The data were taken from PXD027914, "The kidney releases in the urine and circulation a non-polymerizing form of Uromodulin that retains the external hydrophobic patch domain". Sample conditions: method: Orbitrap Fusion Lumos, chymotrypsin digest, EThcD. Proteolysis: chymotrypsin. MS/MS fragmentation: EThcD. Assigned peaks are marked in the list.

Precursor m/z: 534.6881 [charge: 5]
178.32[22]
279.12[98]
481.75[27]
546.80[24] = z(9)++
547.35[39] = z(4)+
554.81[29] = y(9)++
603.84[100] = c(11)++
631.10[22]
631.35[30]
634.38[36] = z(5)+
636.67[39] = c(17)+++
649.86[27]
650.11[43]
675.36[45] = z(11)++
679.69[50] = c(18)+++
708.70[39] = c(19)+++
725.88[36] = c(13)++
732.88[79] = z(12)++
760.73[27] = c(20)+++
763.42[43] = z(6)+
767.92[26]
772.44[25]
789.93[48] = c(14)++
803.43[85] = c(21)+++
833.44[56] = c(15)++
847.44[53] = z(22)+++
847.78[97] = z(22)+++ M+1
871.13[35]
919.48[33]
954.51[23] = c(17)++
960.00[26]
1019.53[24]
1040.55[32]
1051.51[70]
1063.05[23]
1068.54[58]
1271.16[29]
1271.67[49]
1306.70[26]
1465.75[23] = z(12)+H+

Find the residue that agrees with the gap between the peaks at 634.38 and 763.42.
The two peaks differ by 129.04; this matches glutamate (E), residue mass 129.04.

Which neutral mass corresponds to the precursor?
That works out to 2668.404 Da: (m/z − 1.00728) × 5.

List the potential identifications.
{"LQPGSPRKPPMDEKSLEESRKIF": "almost certain, 99%"}

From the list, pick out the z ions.
z4, z5, z6, z9, z11, z12 and z22.

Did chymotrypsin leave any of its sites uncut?
Missed cleavages: 2; C-terminal to L1 and L16.